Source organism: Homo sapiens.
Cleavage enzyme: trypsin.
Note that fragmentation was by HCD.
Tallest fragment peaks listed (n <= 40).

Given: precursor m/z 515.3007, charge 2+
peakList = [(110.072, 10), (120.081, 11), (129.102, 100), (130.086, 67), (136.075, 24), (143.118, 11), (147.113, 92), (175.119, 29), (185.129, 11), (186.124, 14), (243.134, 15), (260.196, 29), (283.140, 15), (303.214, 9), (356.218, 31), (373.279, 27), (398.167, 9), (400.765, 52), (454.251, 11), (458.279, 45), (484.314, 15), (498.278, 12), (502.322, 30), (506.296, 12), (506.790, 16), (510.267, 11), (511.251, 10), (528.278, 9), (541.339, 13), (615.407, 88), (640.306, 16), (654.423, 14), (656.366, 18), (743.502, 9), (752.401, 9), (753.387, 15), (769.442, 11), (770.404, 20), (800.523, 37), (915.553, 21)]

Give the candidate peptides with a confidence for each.
1. NN[+0.9840]GKIELIK, probability 0.99

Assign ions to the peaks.
y1-H2O (129.102) | y1 (147.113) | y5 (615.407) | y1-NH3 (130.086) | y7^2 (400.765) | y8^2 (458.279) | y7 (800.523) | int(IEL) (356.218) | y4 (502.322) | y2 (260.196) | y3 (373.279) | y8 (915.553) | b7 (770.404) | parent-NH3^2 (506.790) | int(IE) (243.134) | y4-H2O (484.314) | int(GK) (186.124) | parent-H2O^2 (506.296) | b5-H2O (510.267) | b5-NH3 (511.251) | b5 (528.278) | b4-NH3 (398.167) | y6 (743.502)

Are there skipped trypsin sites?
1 in total, after K4.